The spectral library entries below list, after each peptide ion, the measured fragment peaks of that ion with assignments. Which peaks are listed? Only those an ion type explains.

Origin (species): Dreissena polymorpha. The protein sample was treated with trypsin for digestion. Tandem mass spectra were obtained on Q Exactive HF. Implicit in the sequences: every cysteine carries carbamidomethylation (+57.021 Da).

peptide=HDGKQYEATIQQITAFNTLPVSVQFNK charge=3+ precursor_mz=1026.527
261.156	7	y2+
536.283	20	y4+
700.331	18	b12++
722.388	23	y6+
858.375	13	b7+
918.505	100	y8+
929.405	17	b8+
1030.454	13	b9+
1031.586	13	y9+
1125.536	7	b10-H2O+
1132.637	12	y10+
1246.668	18	y11+
1247.651	12	y22-H2O++
1271.593	18	b11+
1399.665	6	b12+
1512.735	6	b13+
1565.816	14	y14+
Chance of being right: 0.99

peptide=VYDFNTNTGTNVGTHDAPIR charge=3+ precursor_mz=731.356
158.093	31	y1-NH3+
175.119	46	y1+
216.098	24	int NT
235.145	73	a2+
251.103	7	int YD-CO
263.138	13	b2+
273.120	7	int NTG
279.097	23	int YD
378.165	39	b3+
385.255	29	y3+
456.292	59	y4+
571.320	30	y5+
619.308	9	y12++
708.378	29	y6+
723.304	11	b6-NH3+
809.425	24	y7+
866.450	100	y8+
965.512	11	y9+
1079.545	26	y10+
1237.628	41	y12+
Chance of being right: 0.90

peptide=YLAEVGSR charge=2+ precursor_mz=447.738
72.081	8	immonium V
84.045	6	immonium E-H2O
86.097	38	immonium L/I
102.055	3	immonium E
136.076	100	immonium Y
158.093	3	y1-NH3+
173.092	3	int AE-CO
175.119	12	y1+
185.128	1	int LA
201.087	6	int AE
245.125	1	y2-NH3+
249.160	66	a2+
262.153	1	y2+
277.154	15	b2+
302.146	5	y3-NH3+
314.171	2	int LAE
319.172	9	y3+
348.193	3	b3+
401.214	5	y4-NH3+
418.241	22	y4+
529.273	3	y5-H2O+
547.283	14	y5+
600.308	2	y6-H2O+
601.300	1	y6-NH3+
618.320	70	y6+
731.404	10	y7+
Chance of being right: 0.99